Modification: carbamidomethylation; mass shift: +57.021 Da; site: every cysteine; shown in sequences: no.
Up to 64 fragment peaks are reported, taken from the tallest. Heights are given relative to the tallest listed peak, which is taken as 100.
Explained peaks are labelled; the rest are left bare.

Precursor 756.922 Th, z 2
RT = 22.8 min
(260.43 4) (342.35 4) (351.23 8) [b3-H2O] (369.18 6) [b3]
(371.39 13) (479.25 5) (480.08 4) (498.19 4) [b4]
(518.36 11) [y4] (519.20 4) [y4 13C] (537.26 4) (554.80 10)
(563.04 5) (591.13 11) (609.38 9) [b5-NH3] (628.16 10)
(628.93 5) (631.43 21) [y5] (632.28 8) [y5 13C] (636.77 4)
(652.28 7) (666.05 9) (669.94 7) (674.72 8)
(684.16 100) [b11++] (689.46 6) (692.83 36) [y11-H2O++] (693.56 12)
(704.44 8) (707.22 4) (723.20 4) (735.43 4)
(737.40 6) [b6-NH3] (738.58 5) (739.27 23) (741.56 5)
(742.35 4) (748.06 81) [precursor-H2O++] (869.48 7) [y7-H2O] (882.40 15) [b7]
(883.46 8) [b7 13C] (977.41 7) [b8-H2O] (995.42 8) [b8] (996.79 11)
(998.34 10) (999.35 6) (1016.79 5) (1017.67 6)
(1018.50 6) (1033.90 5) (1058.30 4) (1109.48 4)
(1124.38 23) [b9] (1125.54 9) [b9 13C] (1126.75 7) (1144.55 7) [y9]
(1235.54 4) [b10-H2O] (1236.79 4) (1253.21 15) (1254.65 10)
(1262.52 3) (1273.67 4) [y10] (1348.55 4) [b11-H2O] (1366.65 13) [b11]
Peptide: (pyro)-QKEEQKKLEELK
Probability: 99%
Matched intensity: 59%
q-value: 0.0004
Taxon: Homo sapiens

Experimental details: Derived from Homo sapiens. SILAC-labelled cell lysates (SW480 light, SW620 heavy) mixed, digested, separated by strong cation exchange fractionation followed by reversed-phase nanoLC-MS/MS with CID on an LTQ Orbitrap Velos. Recorded for this sample: material: cultured cells; health: colorectal cancer; mixed cell lines: SW480 (non-metastatic) and SW620 (metastatic). Peptides were generated by digestion with trypsin. Instrument = LTQ Orbitrap Velos. Fragment m/z values are accurate only to about 0.5.